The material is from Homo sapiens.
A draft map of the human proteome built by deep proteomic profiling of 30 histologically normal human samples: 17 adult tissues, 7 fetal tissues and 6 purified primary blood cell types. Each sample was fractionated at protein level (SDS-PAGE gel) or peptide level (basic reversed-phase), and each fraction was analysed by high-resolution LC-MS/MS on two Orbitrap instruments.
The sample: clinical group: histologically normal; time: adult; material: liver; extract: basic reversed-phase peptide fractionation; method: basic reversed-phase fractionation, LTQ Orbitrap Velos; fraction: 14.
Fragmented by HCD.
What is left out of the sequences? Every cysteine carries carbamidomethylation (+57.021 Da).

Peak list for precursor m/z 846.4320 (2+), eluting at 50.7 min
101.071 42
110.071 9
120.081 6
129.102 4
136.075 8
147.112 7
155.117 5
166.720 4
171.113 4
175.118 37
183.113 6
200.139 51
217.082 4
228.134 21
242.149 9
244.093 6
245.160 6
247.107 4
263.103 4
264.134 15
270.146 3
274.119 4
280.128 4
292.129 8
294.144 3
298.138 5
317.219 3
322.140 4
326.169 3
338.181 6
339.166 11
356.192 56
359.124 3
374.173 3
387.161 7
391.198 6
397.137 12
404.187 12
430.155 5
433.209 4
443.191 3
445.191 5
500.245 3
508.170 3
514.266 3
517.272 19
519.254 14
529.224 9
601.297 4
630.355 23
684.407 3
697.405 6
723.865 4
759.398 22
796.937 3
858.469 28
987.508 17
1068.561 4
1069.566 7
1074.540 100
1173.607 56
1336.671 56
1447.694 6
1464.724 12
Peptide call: NLQYVSEVEIINDR, probability 0.99
Modified residues: none; Elemental formula: C73H118N20O26; Theoretical neutral mass: 1690.8526 Da; Precursor error: -1.9 ppm; Protein: Protein LSM12 (LSM12, Q3MHD2); Position in protein: 59-72; Protein's organism: Homo sapiens
Labelled peaks:
101.071 42 immonium Q
110.071 9 unknown
120.081 6 unknown
129.102 4 unknown
136.075 8 immonium Y
147.112 7 unknown
155.117 5 unknown
166.720 4 unknown
171.113 4 unknown
175.118 37 y(1)+
183.113 6 unknown
200.139 51 a(2)+
217.082 4 internal-SE
228.134 21 b(2)+
242.149 9 internal-LQ
244.093 6 unknown
245.160 6 unknown
247.107 4 unknown
263.103 4 unknown
264.134 15 internal-QY-CO
270.146 3 unknown
274.119 4 unknown
280.128 4 unknown
292.129 8 internal-QY
294.144 3 unknown
298.138 5 unknown
317.219 3 unknown
322.140 4 unknown
326.169 3 unknown
338.181 6 b(3)-H2O+
339.166 11 b(3)-NH3+
356.192 56 b(3)+
359.124 3 unknown
374.173 3 unknown
387.161 7 y(3)-NH3+
391.198 6 internal-QYV
397.137 12 unknown
404.187 12 y(3)+
430.155 5 unknown
433.209 4 unknown
443.191 3 unknown
445.191 5 internal-SEVE
500.245 3 y(4)-NH3+
508.170 3 unknown
514.266 3 unknown
517.272 19 y(4)+
519.254 14 b(4)+
529.224 9 unknown
601.297 4 b(5)-NH3+
630.355 23 y(5)+
684.407 3 unknown
697.405 6 unknown
723.865 4 y(12)-H2O++
759.398 22 y(6)+
796.937 3 unknown
858.469 28 y(7)+
987.508 17 y(8)+
1068.561 4 unknown
1069.566 7 unknown
1074.540 100 y(9)+
1173.607 56 y(10)+
1336.671 56 y(11)+
1447.694 6 y(12)-NH3+
1464.724 12 y(12)+